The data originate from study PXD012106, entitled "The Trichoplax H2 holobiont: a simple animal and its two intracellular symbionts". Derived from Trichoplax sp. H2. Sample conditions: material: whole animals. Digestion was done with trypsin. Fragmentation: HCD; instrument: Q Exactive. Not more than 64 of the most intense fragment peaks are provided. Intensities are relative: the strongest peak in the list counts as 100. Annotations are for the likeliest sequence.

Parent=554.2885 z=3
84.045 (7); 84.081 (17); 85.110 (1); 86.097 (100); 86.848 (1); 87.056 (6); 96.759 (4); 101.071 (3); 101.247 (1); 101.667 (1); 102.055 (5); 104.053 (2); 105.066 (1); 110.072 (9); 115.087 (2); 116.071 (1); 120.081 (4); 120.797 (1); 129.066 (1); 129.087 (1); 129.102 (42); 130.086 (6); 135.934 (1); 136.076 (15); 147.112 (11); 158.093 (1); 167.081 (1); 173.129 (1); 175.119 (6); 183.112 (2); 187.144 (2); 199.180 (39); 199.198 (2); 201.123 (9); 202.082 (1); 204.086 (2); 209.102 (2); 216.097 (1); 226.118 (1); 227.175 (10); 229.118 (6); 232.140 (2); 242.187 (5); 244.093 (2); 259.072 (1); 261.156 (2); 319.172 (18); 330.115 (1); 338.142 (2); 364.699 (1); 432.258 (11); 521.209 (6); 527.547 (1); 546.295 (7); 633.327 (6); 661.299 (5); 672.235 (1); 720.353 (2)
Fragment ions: E-H2O immonium at 84.05, K-NH3 immonium at 84.08, L/I immonium at 86.10, N immonium at 87.06, E immonium at 102.06, y1-NH3 at 158.09, IS-CO internal at 173.13, y1 at 175.12, IS-H2O internal at 183.11, a2 at 199.18, IS internal at 201.12, SN internal at 202.08, NE-CO internal at 216.10, b2 at 227.18, y2 at 232.14, LK internal at 242.19, NE internal at 244.09, y3 at 319.17, y4 at 432.26, y5 at 546.30, y6 at 633.33, y12++ at 661.30, y7 at 720.35
Proposed sequence: IILKNEDDSSNISGR [99%]
Bond coverage: 9 of 14
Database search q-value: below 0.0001
From protein: Sema domain-containing protein (TRIADDRAFT_56943, B3RWZ9)
Residues the ladder does not order: K4-D8